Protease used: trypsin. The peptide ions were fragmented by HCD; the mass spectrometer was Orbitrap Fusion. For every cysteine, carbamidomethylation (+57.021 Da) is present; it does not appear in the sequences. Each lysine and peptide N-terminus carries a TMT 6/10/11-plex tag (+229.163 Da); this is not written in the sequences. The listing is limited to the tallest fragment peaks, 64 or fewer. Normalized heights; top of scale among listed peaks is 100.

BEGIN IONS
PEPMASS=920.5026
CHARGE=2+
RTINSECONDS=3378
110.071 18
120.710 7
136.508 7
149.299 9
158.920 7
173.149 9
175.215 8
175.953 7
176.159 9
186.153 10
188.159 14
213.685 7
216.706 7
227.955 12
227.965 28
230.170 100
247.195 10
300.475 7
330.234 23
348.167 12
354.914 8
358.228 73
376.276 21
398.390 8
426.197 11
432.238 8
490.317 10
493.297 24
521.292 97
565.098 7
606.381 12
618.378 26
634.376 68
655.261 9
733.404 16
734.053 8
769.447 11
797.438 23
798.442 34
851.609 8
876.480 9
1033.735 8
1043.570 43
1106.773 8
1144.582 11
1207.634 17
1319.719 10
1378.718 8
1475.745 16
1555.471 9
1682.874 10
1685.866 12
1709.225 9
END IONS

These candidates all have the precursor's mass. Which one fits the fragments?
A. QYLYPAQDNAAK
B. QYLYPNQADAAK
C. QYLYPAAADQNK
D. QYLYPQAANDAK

Candidate C. Per candidate, the matched b and y ions number 7 for A, 8 for B, 10 for C and 7 for D.

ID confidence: near certain, 99%
Peak labels:
376.276 → y1+
490.317 → y2+
618.378 → y3+
733.404 → y4+
1043.570 → y8+
1319.719 → y10+
358.228 → b1+
521.292 → b2+
634.376 → b3+
797.438 → b4+
876.480 → b5-H2O+
330.234 → a1+
493.297 → a2+
606.381 → a3+
769.447 → a4+
426.197 → internal-PAAAD
230.170 → cleaved tag